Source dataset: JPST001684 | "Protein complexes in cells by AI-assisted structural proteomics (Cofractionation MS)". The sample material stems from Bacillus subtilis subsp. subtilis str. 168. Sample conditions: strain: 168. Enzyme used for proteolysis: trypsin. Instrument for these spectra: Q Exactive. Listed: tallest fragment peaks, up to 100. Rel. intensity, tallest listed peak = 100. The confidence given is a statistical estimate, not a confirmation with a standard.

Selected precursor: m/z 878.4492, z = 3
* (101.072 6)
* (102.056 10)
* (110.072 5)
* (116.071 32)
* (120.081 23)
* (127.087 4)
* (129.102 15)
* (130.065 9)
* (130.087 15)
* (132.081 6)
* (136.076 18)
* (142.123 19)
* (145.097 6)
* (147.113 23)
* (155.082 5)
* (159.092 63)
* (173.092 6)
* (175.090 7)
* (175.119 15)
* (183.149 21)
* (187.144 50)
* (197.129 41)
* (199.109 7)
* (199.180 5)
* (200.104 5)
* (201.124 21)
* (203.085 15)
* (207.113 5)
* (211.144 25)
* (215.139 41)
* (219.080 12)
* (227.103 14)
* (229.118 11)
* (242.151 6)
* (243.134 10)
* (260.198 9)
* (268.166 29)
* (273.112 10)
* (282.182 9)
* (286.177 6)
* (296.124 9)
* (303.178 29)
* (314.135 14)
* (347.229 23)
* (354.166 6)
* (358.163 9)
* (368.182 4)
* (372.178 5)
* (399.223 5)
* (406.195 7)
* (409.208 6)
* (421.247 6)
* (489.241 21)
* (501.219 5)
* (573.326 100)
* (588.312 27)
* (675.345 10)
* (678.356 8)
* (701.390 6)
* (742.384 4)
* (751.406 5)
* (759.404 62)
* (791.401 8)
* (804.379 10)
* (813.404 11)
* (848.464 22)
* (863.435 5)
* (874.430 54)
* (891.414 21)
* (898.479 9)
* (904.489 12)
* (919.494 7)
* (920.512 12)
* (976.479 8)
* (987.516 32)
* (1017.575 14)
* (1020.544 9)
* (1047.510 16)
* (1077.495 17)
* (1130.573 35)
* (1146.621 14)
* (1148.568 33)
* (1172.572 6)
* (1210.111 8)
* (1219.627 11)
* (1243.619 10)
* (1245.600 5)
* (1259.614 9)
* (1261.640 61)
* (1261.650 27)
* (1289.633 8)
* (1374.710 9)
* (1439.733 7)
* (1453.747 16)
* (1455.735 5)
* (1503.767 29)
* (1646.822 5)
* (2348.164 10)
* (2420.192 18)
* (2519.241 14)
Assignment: ITAYADRLLEDLEE[Methyl]LDWPESIK
Estimated confidence: 90%
Modifications: methylation on E14
Elemental formula: C119H185N27O40
Mass error: -0.5 ppm
Bonds covered: 16 of 21
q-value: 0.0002
From protein: Leucine--tRNA ligase (leuS, P36430)
Protein's organism: Bacillus subtilis
Precursor neutral mass: 2632.326 Da
Residues the ladder does not order: I1-T2, Y4-R7, P18-E19
Explained peaks:
mz,ion
102.06,Imm-E
129.10,y1-H2O
130.09,y1-NH3
136.08,Imm-Y
145.10,internal TA-CO
147.11,y1
155.08,internal TA-H2O
159.09,Imm-W
173.09,internal TA
187.14,a2
197.13,b2-H2O
199.11,internal PE-CO
201.12,internal SI
215.14,b2
227.10,internal PE
229.12,internal DL
243.13,internal LE
260.20,y2
268.17,b3-H2O
286.18,b3
296.12,internal PES-H2O
314.14,internal PES
347.23,y3
354.17,internal E[Methyl]LD-H2O
358.16,internal LED
372.18,internal E[Methyl]LD
501.22,internal DLEE[Methyl]
573.33,y5
742.38,y6-NH3
759.40,y6
791.40,b7
874.43,y7
904.49,b8
987.52,y8
1017.58,b9
1130.57,y9
1146.62,b10
1210.11,y20^2
1243.62,b11-H2O
1259.61,y10
1261.64,b11
1374.71,b12
1503.77,b13
1646.82,b14
2348.16,y19